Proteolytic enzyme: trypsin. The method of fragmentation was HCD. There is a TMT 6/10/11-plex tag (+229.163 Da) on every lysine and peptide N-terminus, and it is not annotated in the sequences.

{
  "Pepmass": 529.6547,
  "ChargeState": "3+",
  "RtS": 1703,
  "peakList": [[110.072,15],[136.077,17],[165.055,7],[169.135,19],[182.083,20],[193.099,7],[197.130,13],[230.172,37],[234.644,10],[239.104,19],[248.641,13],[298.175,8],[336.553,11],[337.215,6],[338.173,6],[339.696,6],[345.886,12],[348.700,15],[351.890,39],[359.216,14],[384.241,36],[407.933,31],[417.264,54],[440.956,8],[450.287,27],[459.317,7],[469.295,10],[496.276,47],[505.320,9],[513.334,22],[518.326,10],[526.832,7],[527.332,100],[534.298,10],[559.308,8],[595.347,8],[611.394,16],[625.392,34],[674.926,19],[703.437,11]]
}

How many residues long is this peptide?
The peptide has 10 residues.

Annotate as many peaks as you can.
mz,ion
182.083,y1
239.104,y2
338.173,y3
534.298,y5
359.216,b1
496.276,b2
248.641,b2²⁺
595.347,b3
298.175,b3²⁺
348.700,b4²⁺
527.332,b5²⁺
625.392,b7²⁺
674.926,b8²⁺
703.437,b9²⁺
339.696,b4-H2O²⁺
518.326,b5-H2O²⁺
169.135,internal PV-CO
197.130,internal PV
459.317,internal TK
110.072,immonium H
136.077,immonium Y
230.172,intact tag

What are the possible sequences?
EHVTKPVVGY
Match probability: 0.99

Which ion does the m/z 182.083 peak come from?
m/z 182.083 is labelled y1, which refers to the last residue (Y), charge 1+.

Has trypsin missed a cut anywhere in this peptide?
No, none.

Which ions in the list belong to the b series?
b1, b2, b3, b4, b5, b7, b8 and b9.